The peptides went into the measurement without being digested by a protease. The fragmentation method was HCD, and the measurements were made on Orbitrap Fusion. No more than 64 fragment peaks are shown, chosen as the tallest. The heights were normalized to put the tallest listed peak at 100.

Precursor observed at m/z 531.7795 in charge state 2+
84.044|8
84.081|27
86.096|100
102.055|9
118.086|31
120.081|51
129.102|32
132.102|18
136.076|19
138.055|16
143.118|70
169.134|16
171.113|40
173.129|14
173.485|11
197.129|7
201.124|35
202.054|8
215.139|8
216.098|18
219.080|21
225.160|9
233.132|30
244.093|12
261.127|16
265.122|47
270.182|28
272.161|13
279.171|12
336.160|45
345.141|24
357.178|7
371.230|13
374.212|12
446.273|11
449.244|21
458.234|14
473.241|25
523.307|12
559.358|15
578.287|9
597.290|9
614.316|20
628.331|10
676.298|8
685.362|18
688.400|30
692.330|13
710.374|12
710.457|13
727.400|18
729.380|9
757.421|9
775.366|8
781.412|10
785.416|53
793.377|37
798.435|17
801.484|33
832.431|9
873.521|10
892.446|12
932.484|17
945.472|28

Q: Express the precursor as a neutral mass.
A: Applying (m/z − 1.00728) × 2 yields 1061.544 Da.

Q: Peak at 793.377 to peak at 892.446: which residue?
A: Delta = 99.069; match: valine (V) (residue mass 99.068).

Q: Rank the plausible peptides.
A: GLVTNEIAM[Oxidation]V (99%)

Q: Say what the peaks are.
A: 118.086 = y1, 265.122 = y2, 336.160 = y3, 449.244 = y4, 578.287 = y5, 692.330 = y6, 793.377 = y7, 892.446 = y8, 171.113 = b2, 270.182 = b3, 371.230 = b4, 614.316 = b6, 727.400 = b7, 798.435 = b8, 945.472 = b9, 201.124 = y2-CH4SO, 272.161 = y3-CH4SO, 628.331 = y6-CH4SO, 729.380 = y7-CH4SO, 775.366 = y7-H2O, 597.290 = b6-NH3, 710.374 = b7-NH3, 781.412 = b8-NH3, 143.118 = a2, 216.098 = int(TN), 219.080 = int(AM[Oxidation]), 244.093 = int(NE), 345.141 = int(TNE), 357.178 = int(NEI), 84.044 = imm(E-H2O), 86.096 = imm(L/I), 102.055 = imm(E)
Probable co-eluting peptide: M[Oxidation]LLELARSL (2+, m/z 531.31): 132.102 = y1, 261.127 = b2, 374.212 = b3, 446.273 = y4, 559.358 = y5, 688.400 = y6, 801.484 = y7